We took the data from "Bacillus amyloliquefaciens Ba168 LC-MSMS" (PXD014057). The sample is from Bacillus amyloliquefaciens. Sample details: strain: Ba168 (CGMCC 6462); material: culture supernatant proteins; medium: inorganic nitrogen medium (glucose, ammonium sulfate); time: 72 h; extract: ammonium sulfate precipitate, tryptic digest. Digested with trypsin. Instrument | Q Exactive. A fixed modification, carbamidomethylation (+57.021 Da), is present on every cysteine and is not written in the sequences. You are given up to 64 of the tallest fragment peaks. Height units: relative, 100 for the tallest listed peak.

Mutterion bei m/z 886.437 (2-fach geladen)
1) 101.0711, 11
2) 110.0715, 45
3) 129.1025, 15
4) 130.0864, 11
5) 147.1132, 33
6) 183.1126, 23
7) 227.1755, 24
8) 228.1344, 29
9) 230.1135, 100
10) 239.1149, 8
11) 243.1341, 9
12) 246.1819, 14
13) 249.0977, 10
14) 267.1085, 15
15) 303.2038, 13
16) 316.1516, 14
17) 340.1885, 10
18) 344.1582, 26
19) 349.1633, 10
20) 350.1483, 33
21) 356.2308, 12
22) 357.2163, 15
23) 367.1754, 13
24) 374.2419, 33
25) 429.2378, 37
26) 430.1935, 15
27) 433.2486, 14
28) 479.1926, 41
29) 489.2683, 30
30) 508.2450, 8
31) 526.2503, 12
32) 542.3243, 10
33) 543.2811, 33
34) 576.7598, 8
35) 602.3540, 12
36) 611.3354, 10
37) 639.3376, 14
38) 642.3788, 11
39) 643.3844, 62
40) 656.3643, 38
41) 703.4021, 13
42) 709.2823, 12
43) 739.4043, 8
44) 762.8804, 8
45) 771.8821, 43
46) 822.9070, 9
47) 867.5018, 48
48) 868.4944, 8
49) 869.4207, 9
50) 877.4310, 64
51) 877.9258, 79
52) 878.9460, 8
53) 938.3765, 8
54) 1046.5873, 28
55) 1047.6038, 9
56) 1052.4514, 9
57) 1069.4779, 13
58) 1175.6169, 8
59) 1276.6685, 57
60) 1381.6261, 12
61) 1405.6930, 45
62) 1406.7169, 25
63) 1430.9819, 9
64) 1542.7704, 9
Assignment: QTHETETELTLDQVK
Chance of being right: 99%
Close rivals: n/a
Elemental formula: C74H122N20O30
Calculated monoisotopic mass: 1770.8636 Da
Matched intensity: 64%
Neutral mass: 1770.859 Da
Residues whose order the peaks leave open: Q1-T2, T7-L9
Fragment assignments:
a1: 101.0711
immonium H: 110.0715
y1-H2O: 129.1025
y1-NH3: 130.0864
y1: 147.1132
internal QV: 228.1344
b2: 230.1135
internal TH: 239.1149
internal EL: 243.1341
y2: 246.1819
internal HE-H2O: 249.0977
internal HE: 267.1085
b3-H2O: 349.1633
b3-NH3: 350.1483
y3-H2O: 356.2308
y3-NH3: 357.2163
b3: 367.1754
y3: 374.2419
b4-NH3: 479.1926
y4: 489.2683
b10-H2O²⁺: 576.7598
y5: 602.3540
y6: 703.4021
b6-NH3: 709.2823
y13-H2O²⁺: 762.8804
y13²⁺: 771.8821
precursor-H2O²⁺: 877.4310
precursor-NH3²⁺: 877.9258
b8-H2O: 938.3765
y9: 1046.5873
b9-NH3: 1052.4514
b9: 1069.4779
y10: 1175.6169
y11: 1276.6685
b12-NH3: 1381.6261
y12: 1405.6930
y13: 1542.7704